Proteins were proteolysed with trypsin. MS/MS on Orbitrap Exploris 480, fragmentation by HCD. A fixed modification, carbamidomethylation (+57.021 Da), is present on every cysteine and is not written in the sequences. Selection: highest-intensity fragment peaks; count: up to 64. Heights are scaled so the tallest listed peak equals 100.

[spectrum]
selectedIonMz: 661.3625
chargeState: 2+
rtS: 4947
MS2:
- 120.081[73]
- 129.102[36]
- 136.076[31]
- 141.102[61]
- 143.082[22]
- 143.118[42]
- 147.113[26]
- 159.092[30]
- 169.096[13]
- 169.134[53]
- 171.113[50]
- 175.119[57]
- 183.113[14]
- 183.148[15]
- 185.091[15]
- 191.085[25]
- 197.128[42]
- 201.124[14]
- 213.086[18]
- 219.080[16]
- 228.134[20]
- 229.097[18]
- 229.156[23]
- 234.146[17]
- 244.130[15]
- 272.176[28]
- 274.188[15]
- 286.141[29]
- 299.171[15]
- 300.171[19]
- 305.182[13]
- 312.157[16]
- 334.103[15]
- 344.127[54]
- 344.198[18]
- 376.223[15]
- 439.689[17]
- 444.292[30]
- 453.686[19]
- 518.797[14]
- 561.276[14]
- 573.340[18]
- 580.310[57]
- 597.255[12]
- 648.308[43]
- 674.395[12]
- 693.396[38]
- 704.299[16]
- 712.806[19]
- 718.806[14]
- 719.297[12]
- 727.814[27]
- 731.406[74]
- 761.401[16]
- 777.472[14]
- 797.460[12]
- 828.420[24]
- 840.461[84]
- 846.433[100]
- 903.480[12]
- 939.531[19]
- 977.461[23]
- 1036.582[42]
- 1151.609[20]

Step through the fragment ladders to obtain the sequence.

The precursor appears at m/z 661.3625 with charge 2+; its neutral mass is 1320.710 Da.

y series, reading in from the C-terminus, initial value water plus a proton (19.018):
y1 147.113: +128.095 = K
y2 234.146: +87.033 = S
y3 305.182: +71.036 = A
y4 376.223: +71.041 = A
y6 580.310: +204.087 = possibly F + G (order not shown)
y7 693.396: +113.086 = L/I
y8 840.461: +147.065 = F
y9 939.531: +99.070 = V
y10 1036.582: +97.051 = P
y11 1151.609: +115.027 = D
Beyond the last y ion, up to the whole peptide (MH+): 170.11 = possibly A + V, or G + L/I (order not shown)

Starting from a proton (1.007), the b series reads from the N-terminus:
b2 171.113: +170.106 = possibly A + V, or G + L/I (order not shown)
b3 286.141: +115.028 = D

These steps get as far as <170.106>DPVFL<204.087>AASK, leaving the gaps open. Any L could be I.

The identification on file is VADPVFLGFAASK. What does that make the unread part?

170.106: VA, 170.106 by calculation
204.087: GF, 204.090 by calculation
The peptide's calculated mass is 1320.708 Da.

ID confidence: 99%
Labelled peaks: 147.113 [y1+], 234.146 [y2+], 305.182 [y3+], 376.223 [y4+], 580.310 [y6+], 693.396 [y7+], 840.461 [y8+], 939.531 [y9+], 1036.582 [y10+], 518.797 [y10++], 1151.609 [y11+], 171.113 [b2+], 286.141 [b3+], 129.102 [y1-H2O+], 143.118 [a2+], 312.157 [int DPV], 344.198 [int PVF], 120.081 [imm F]